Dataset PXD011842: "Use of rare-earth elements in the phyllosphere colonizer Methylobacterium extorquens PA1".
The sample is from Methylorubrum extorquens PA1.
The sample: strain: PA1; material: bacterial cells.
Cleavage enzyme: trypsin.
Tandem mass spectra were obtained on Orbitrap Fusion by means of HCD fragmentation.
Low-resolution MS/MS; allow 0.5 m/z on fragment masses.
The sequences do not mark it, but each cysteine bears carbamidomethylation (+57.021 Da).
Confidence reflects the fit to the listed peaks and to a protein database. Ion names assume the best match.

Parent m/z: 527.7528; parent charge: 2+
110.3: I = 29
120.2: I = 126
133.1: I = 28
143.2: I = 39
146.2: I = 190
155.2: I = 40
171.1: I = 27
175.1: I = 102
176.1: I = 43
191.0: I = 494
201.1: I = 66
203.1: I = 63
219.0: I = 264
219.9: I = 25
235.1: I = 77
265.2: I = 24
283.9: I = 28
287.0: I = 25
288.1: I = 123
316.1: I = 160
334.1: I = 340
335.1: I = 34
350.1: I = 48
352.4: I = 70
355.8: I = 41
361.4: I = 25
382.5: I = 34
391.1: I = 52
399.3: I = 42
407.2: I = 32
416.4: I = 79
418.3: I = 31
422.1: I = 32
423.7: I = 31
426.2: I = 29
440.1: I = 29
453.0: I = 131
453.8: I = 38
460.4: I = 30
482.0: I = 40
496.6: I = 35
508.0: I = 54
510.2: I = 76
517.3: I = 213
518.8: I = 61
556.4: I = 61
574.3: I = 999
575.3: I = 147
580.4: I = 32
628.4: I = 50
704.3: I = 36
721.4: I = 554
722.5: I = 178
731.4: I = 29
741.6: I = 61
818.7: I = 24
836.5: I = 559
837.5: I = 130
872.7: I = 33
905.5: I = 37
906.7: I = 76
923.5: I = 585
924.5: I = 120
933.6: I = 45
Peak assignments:
y1: 175.1
y2: 288.1
y3: 416.4
y4: 517.3
y5: 574.3
y6: 721.4
y7: 836.5
y8: 923.5
b2: 219.0
b3: 334.1
y3-NH3: 399.3
y5-H2O: 556.4
y6-NH3: 704.3
y8-H2O: 905.5
b2-H2O: 201.1
b3-H2O: 316.1
a2: 191.0
immonium F: 120.2
y5 13C: 575.3
y6 13C: 722.5
y7 13C: 837.5
y8 13C: 924.5
Proposed sequence: MSDFGTQLR
Certainty: high, 99%
PTMs: none
Molecular formula: C44H71N13O15S
Precursor mass error: -0.3 ppm
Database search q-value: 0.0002
Organism: Methylorubrum extorquens
Stretches of unproven order: none